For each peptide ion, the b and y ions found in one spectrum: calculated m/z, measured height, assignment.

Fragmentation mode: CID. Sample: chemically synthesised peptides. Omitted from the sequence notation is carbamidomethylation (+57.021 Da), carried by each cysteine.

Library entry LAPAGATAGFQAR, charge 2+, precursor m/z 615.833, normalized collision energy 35
- 175.119 = 1 = y1
- 185.128 = 2 = b2
- 246.156 = 6 = y2
- 282.181 = 4 = b3
- 325.174 = 3 = y6++
- 353.218 = 12 = b4
- 374.215 = 16 = y3
- 375.698 = 1 = y7++
- 410.240 = 11 = b5
- 411.217 = 1 = y8++
- 439.728 = 1 = y9++
- 475.246 = 1 = y10++
- 481.277 = 31 = b6
- 521.283 = 24 = y4
- 523.773 = 999 = y11++
- 559.291 = 19 = y12++
- 578.305 = 110 = y5
- 582.325 = 24 = b7
- 649.342 = 53 = y6
- 653.362 = 59 = b8
- 710.383 = 19 = b9
- 750.389 = 65 = y7
- 821.426 = 25 = y8
- 857.452 = 13 = b10
- 878.448 = 58 = y9
- 949.485 = 13 = y10
- 985.510 = 10 = b11
- 1046.538 = 25 = y11
- 1056.547 = 9 = b12
- 1117.575 = 1 = y12

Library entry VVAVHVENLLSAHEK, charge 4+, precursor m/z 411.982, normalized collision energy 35
- 138.410 = 1 = y3+++
- 147.113 = 1 = y1
- 191.099 = 1 = y5+++
- 199.144 = 58 = b2
- 207.111 = 1 = y3++
- 242.629 = 2 = y4++
- 253.658 = 3 = b5++
- 266.489 = 1 = y7+++
- 270.181 = 3 = b3
- 276.155 = 4 = y2
- 286.145 = 14 = y5++
- 303.192 = 2 = b6++
- 304.503 = 1 = y8+++
- 342.687 = 11 = y6++
- 347.517 = 1 = y9+++
- 367.713 = 1 = b7++
- 369.250 = 1 = b4
- 380.540 = 4 = y10+++
- 399.229 = 2 = y7++
- 413.214 = 1 = y3
- 424.735 = 9 = b8++
- 426.226 = 40 = y11+++
- 456.251 = 3 = y8++
- 457.258 = 2 = b13+++
- 459.249 = 24 = y12+++
- 482.928 = 999 = y13+++
- 500.272 = 4 = b14+++
- 506.309 = 6 = b5
- 515.951 = 263 = y14+++
- 520.772 = 6 = y9++
- 537.819 = 4 = b10++
- 570.306 = 12 = y10++
- 571.283 = 110 = y5
- 581.335 = 1 = b11++
- 605.377 = 1 = b6
- 616.854 = 1 = b12++
- 638.836 = 26 = y11++
- 684.367 = 14 = y6
- 685.383 = 4 = b13++
- 688.370 = 3 = y12++
- 723.889 = 2 = y13++
- 734.420 = 1 = b7
- 773.423 = 1 = y14++
- 797.452 = 1 = y7
- 848.462 = 6 = b8
- 911.495 = 1 = y8
- 961.547 = 2 = b9
- 1040.537 = 1 = y9

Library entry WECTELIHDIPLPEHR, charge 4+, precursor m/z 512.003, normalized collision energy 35
- 156.593 = 16 = y2++
- 175.119 = 35 = y1
- 217.791 = 34 = y5+++
- 221.114 = 5 = y3++
- 250.142 = 2 = y6+++
- 269.640 = 532 = y4++
- 287.836 = 32 = y7+++
- 312.178 = 129 = y2
- 316.129 = 87 = b2
- 326.179 = 18 = y8+++
- 326.182 = 18 = y5++
- 371.865 = 36 = y9+++
- 374.709 = 89 = y6++
- 409.560 = 107 = y10+++
- 431.251 = 133 = y7++
- 441.220 = 135 = y3
- 447.254 = 116 = y11+++
- 476.160 = 66 = b3
- 488.764 = 50 = y8++
- 490.268 = 74 = y12+++
- 523.951 = 114 = y13+++
- 538.273 = 999 = y4
- 557.294 = 56 = y9++
- 577.208 = 345 = b4
- 577.294 = 345 = y14+++
- 592.756 = 64 = b9++
- 620.309 = 57 = y15+++
- 624.298 = 28 = b15+++
- 649.298 = 594 = b10++
- 651.357 = 29 = y5
- 670.378 = 28 = y11++
- 697.824 = 265 = b11++
- 706.250 = 23 = b5
- 748.410 = 57 = y6
- 754.366 = 126 = b12++
- 785.423 = 18 = y13++
- 819.334 = 8 = b6
- 861.494 = 5 = y7
- 865.438 = 4 = y14++
- 867.414 = 7 = b14++
- 932.418 = 6 = b7
- 976.521 = 4 = y8
- 1184.504 = 15 = b9
- 1297.588 = 25 = b10
- 1394.641 = 2 = b11
- 1507.725 = 2 = b12

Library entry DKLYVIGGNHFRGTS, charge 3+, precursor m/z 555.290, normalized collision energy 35
- 179.110 = 1 = b3++
- 207.098 = 2 = y2
- 244.129 = 74 = b2
- 260.642 = 11 = b4++
- 264.119 = 4 = y3
- 284.148 = 4 = y5++
- 310.176 = 3 = b5++
- 352.677 = 28 = y6++
- 357.213 = 98 = b3
- 395.229 = 2 = b7++
- 409.699 = 8 = y7++
- 420.220 = 27 = y4
- 423.740 = 10 = b8++
- 438.210 = 31 = y8++
- 466.720 = 76 = y9++
- 520.277 = 152 = b4
- 523.262 = 169 = y10++
- 549.291 = 1 = b10++
- 567.289 = 71 = y5
- 572.797 = 145 = y11++
- 619.345 = 40 = b5
- 654.328 = 999 = y12++
- 700.875 = 11 = b12++
- 704.347 = 34 = y6
- 710.870 = 551 = y13++
- 729.386 = 4 = b13++
- 732.429 = 25 = b6
- 779.910 = 28 = b14++
- 789.451 = 11 = b7
- 818.390 = 11 = y7
- 846.472 = 6 = b8
- 875.412 = 23 = y8
- 932.433 = 74 = y9
- 960.515 = 6 = b9
- 1045.517 = 35 = y10
- 1097.574 = 1 = b10
- 1144.586 = 6 = y11